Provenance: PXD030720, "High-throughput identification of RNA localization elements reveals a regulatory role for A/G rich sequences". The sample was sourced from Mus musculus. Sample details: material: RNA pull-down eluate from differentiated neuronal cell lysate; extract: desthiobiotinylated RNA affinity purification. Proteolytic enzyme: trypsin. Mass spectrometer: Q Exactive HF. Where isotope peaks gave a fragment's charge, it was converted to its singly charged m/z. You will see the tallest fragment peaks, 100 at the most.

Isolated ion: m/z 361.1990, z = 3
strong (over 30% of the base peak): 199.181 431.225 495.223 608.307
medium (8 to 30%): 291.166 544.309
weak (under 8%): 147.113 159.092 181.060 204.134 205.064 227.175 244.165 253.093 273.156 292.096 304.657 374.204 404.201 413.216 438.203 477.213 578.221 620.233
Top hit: M[Oxidation]IYLARNGK - high
Modified residues: oxidation on M1
Formula: C47H80N14O13S
Precursor mass error: +0.2 ppm
Intensity explained: 43%
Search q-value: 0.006
Source protein: Sulfotransferase 1B1 (Sult1b1, Q9QWG7)
Residues: 126-134
Marked peaks: y1 = 147.113; y2 = 204.134; y5^2 = 273.156; b6-NH3^2 = 374.204; b7-NH3^2 = 431.225; b5-CH4SO = 544.309; b5 = 608.307